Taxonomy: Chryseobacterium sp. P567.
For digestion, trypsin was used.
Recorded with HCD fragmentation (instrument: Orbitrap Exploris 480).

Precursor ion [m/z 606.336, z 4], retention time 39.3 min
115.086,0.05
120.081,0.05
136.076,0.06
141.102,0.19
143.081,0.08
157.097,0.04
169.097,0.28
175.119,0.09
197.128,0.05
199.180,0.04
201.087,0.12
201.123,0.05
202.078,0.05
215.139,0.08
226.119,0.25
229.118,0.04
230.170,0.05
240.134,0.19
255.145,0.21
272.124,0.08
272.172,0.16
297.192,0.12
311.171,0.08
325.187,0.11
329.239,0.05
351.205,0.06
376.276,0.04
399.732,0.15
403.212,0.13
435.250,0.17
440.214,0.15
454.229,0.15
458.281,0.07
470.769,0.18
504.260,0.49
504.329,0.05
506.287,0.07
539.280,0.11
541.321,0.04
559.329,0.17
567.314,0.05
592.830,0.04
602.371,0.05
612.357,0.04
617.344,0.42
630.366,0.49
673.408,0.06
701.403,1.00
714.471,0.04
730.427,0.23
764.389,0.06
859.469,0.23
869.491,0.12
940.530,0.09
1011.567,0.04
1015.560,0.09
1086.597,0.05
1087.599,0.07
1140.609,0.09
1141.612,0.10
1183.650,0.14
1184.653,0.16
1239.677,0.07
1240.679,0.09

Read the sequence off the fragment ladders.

In neutral form, the 4+ precursor at m/z 606.336 has a mass of 2421.315 Da.

Take water plus a proton (19.018) as the start and read the y series from the C-terminus:
y1 175.119: +156.101 = R
y2 272.172: +97.053 = P
y3 403.212: +131.040 = M
y4 504.260: +101.048 = T
y5 617.344: +113.084 = L/I
y6 730.427: +113.083 = L/I
y7 859.469: +129.042 = E
y 1015.560: +156.091 = a gap that could be R, or G + V
y 1086.597: +71.037 = A
y 1183.650: +97.053 = P
Beyond the last y ion, up to the whole peptide (MH+): 1238.67 = a gap, left open

b ladder, starting at 1.007 for a proton, read from the N-terminus:
b 630.366: +629.359 = a gap, left open
b 701.403: +71.037 = A
b 869.491: +168.088 = a gap that could be A + P
b 940.530: +71.039 = A
b 1011.567: +71.037 = A
b 1140.609: +129.042 = E
b 1239.677: +99.068 = V

Sequence with mass gaps: <629.359>A<168.088>AAEVPA<156.091>ELLTMPR. L stands for leucine or isoleucine, which have the same mass.

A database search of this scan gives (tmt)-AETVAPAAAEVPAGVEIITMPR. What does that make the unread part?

629.359 Da is (tmt)-AETV, whose residues add up to 629.359.
168.088 Da is PA, whose residues add up to 168.090.
156.091 Da is GV, whose residues add up to 156.090.
Peptide mass: 2421.314 Da (calculated).

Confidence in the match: 99%
Marked peaks:
m/z 115.086: int(AA-CO)
m/z 141.102: int(AP-CO)
m/z 143.081: int(AA)
m/z 157.097: int(GV)
m/z 169.097: int(AP)
m/z 175.119: y1+
m/z 197.128: int(VP)
m/z 201.087: int(AE)
m/z 201.123: int(TV)
m/z 215.139: int(IT)
m/z 226.119: int(PAG)
m/z 229.118: int(EV)
m/z 230.170: cleaved tag
m/z 240.134: int(APA)
m/z 255.145: y2-NH3+
m/z 272.124: int(AAE)
m/z 272.172: y2+
m/z 311.171: int(APAA)
m/z 325.187: int(VPAG)
m/z 403.212: y3+
m/z 440.214: int(PAAAE)
m/z 454.229: int(PAGVE)
m/z 470.769: y8-H2O++
m/z 504.260: y4+
m/z 539.280: int(PAAAEV)
m/z 567.314: int(PAGVEI)
m/z 602.371: a4+
m/z 612.357: b4-H2O+
m/z 617.344: y5+
m/z 630.366: b4+
m/z 673.408: a5+
m/z 701.403: b5+
m/z 730.427: y6+
m/z 859.469: y7+
m/z 869.491: b7+
m/z 940.530: b8+
m/z 1011.567: b9+
m/z 1015.560: y9+
m/z 1086.597: y10+
m/z 1087.599: y10+ 13C
m/z 1140.609: b10+
m/z 1141.612: b10+ 13C
m/z 1183.650: y11+
m/z 1184.653: y11+ 13C
m/z 1239.677: b11+
m/z 1240.679: b11+ 13C